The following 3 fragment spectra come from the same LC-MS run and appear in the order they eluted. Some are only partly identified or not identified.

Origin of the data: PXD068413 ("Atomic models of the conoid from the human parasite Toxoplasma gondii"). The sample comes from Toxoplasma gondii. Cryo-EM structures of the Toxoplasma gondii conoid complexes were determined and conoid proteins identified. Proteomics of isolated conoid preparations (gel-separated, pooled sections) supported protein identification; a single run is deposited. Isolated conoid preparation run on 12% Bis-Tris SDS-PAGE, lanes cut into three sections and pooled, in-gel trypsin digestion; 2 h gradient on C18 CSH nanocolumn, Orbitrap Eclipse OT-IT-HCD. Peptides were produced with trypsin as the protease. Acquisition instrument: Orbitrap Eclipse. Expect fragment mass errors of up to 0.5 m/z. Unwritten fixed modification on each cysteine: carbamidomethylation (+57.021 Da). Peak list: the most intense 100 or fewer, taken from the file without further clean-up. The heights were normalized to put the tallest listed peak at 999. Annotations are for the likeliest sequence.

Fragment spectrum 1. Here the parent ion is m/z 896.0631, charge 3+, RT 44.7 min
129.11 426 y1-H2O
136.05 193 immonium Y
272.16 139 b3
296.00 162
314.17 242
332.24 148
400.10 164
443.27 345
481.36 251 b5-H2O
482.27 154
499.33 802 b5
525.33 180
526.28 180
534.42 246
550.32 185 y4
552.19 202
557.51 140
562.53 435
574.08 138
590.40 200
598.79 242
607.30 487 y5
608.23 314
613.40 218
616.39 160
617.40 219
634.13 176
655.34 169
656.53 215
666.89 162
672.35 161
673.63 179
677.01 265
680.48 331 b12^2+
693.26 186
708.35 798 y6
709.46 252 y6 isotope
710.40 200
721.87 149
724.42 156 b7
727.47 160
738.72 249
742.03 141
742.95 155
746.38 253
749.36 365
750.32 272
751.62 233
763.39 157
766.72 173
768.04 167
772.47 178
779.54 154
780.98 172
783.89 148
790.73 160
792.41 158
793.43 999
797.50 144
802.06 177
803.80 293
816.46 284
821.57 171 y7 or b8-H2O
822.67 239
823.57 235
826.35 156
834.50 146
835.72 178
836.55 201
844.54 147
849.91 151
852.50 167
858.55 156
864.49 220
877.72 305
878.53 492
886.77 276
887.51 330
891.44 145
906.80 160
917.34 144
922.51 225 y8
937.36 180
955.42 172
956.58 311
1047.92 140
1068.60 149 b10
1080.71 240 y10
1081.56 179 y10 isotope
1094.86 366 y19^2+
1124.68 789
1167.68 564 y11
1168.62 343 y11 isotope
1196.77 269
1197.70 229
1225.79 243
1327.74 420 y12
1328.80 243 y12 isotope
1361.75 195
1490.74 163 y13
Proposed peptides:
1. DGVKVPQDN(deam)NQYCSGTTLTGCNEK	tentative, 45%
2. DGVKVPQDNN(deam)QYCSGTTLTGCNEK	tentative, 40%
The doubt is over which residue is modified.

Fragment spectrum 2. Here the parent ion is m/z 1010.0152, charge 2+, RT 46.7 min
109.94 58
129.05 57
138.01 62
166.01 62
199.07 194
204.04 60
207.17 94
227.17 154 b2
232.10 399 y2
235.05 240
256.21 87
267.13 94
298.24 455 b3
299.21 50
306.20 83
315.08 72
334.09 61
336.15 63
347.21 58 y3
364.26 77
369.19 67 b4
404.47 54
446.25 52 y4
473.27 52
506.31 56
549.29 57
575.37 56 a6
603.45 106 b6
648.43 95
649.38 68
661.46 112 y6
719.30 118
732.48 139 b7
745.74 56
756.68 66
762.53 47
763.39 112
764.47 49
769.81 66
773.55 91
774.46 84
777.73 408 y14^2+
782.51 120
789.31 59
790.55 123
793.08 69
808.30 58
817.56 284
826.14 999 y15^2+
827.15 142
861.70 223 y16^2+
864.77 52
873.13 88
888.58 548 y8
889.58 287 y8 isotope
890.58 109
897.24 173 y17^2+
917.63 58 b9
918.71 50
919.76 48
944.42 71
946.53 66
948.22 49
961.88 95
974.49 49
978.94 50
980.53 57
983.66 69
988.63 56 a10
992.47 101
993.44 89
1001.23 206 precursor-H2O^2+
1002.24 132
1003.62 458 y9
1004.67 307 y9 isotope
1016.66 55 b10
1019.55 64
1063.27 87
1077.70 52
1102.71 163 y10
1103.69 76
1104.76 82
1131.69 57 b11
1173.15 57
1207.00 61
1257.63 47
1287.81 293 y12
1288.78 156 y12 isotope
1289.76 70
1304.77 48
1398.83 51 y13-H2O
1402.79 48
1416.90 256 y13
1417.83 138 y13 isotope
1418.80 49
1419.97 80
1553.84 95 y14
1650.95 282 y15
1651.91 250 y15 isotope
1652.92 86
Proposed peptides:
1. LIAAPHEGQVN(deam)NLSQVDGR	good, 85%
2. LIAAPHEGQVNN(deam)LSQVDGR	speculative, 10%
The doubt is over which residue is modified.
Chemical formula: C85H139N27O30
Precursor error: -1.1 ppm
Intensity explained: 57%

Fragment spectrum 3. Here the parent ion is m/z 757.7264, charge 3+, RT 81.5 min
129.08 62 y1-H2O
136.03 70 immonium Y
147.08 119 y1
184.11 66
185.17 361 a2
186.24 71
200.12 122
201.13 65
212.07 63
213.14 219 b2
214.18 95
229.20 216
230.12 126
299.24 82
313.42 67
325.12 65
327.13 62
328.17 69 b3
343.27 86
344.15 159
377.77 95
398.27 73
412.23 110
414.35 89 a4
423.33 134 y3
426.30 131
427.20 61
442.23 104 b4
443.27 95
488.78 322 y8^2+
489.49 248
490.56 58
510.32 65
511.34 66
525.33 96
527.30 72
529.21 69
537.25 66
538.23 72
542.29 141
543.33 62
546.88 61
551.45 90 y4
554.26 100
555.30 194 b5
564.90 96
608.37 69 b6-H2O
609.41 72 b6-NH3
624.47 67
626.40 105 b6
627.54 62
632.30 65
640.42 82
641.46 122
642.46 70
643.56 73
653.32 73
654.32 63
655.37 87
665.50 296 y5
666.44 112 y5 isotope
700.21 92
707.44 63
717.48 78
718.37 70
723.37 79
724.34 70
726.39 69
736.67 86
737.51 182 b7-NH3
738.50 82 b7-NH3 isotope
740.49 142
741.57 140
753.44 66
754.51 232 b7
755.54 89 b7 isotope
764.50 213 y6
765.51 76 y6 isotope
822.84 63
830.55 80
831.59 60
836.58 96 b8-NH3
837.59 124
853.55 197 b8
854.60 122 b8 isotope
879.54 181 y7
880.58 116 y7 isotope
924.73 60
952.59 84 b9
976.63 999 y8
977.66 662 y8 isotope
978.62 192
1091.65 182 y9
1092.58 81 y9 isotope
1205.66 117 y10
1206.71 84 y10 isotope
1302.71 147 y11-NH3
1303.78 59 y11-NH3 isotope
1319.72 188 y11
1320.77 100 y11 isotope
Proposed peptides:
1. LVN(deam)NIAQVVNNDPDVNQYLK	fair, 65%
2. LVNN(deam)IAQVVNNDPDVNQYLK	speculative, 30%
The doubt is over which residue is modified.